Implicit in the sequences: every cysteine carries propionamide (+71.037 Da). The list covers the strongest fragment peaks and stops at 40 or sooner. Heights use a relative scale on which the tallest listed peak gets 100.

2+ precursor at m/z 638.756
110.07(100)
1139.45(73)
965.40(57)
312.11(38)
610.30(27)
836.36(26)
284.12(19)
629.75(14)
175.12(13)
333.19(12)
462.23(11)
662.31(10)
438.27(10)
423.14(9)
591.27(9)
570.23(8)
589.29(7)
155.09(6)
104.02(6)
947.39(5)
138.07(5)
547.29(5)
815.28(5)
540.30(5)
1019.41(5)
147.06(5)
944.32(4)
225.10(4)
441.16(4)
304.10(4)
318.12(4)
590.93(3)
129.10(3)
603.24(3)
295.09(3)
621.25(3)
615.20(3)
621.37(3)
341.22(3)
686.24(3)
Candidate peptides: {"HCECAEEGTR": "99%"}
Formula: C48H77N17O20S2; Calculated monoisotopic mass: 1275.4972 Da; Matched intensity: 80%; Protein: Cullin-associated NEDD8-dissociated protein 1 (CAND1, Q86VP6); Protein's organism: Homo sapiens; Precursor neutral mass: 1275.497 Da; Stretches of unproven order: G8-T9
Peak annotations: 175.12 [y1], 333.19 [y3], 462.23 [y4], 591.27 [y5], 662.31 [y6], 836.36 [y7], 965.40 [y8], 1139.45 [y9], 570.23 [y9(2+)], 312.11 [b2], 441.16 [b3], 615.20 [b4], 686.24 [b5], 815.28 [b6], 944.32 [b7], 947.39 [y8-H2O], 423.14 [b3-H2O], 284.12 [a2], 629.75 [prec-H2O(2+)], 304.10 [internal-CE], 110.07 [Imm-H]

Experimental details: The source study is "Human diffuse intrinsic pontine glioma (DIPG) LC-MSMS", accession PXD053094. Species of origin: Homo sapiens. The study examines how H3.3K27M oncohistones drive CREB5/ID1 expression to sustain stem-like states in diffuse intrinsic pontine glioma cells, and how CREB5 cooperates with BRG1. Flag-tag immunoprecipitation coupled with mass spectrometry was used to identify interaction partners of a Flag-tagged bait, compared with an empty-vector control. Experimental condition: material: anti-Flag immunoprecipitate from whole-cell lysate; extract: Flag affinity pull-down, SDS-PAGE gel bands. The digestion used trypsin. MS2 spectra: HCD, acquired on Q Exactive HF.